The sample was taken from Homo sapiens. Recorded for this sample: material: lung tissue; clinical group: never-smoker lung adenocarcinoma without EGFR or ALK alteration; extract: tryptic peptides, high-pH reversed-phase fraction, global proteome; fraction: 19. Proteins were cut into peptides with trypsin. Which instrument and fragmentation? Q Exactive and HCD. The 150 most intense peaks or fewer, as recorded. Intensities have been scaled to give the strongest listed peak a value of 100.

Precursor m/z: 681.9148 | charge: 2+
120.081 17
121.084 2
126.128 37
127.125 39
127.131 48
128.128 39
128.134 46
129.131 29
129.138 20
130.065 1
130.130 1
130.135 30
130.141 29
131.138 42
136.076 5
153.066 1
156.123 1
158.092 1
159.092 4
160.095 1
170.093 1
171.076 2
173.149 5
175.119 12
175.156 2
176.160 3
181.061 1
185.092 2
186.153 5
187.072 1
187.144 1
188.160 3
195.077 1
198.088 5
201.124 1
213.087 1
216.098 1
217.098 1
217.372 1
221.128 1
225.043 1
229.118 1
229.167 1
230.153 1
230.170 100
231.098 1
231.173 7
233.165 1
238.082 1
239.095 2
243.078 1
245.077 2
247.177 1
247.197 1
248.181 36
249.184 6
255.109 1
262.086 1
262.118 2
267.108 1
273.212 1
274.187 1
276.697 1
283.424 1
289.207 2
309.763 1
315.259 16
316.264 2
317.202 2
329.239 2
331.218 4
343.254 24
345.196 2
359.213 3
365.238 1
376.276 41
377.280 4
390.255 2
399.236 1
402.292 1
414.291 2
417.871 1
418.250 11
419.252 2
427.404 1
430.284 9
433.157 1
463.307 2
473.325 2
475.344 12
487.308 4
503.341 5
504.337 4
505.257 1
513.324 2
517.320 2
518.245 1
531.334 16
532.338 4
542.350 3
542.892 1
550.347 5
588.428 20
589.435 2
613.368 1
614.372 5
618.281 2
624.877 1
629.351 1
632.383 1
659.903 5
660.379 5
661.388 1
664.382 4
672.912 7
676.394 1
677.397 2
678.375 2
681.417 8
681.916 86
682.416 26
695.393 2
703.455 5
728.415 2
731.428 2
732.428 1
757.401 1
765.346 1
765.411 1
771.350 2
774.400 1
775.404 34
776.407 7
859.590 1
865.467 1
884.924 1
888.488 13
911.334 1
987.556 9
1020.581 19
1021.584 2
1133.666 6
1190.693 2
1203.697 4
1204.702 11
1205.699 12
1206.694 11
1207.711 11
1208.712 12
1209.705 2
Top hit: (tmt)-ISTEDLVK(tmt)
Certainty: confident, 99%
Modifications: a TMT 6/10/11-plex tag on the N-terminus and a TMT 6/10/11-plex tag on K8
Molecular formula: C55[13C]8H109N11[15N]2O19
Calculated monoisotopic mass: 1361.8172 Da
Precursor mass error: -1.6 ppm
Explained intensity: 72%
Cleavages seen: 7 of 7
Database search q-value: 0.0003
Protein match: Dedicator of cytokinesis protein 10 (DOCK10, Q96BY6)
Residues: 589-596
Measured neutral mass: 1361.815 Da
Residues whose order the peaks leave open: none
Peaks accounted for: 230.170 cleaved tag, 681.916 p++, 127.131 tag reporter, 128.134 tag reporter, 131.138 tag reporter, 376.276 y(1), 128.128 tag reporter, 127.125 tag reporter, 126.128 tag reporter, 775.404 b(5), 130.135 tag reporter, 130.141 tag reporter, 129.131 tag reporter, 682.416 p++ isotope, 343.254 b(1), 129.138 tag reporter, 588.428 y(3), 1020.581 y(7), 315.259 a(1), 531.334 b(3), 888.488 b(6), 475.344 y(2), 430.284 b(2), 987.556 b(7), 776.407 b(5) isotope, 672.912 p-H2O++, 231.173 cleaved tag isotope, 660.379 b(4), 503.341 a(3), 703.455 y(4), 532.338 b(3) isotope, 377.280 y(1) isotope, 1021.584 y(7) isotope, 513.324 b(3)-H2O, 589.435 y(3) isotope, 316.264 a(1) isotope, 632.383 a(4), 130.130 tag reporter, 661.388 b(4) isotope, 402.292 a(2), 433.157 int(STED)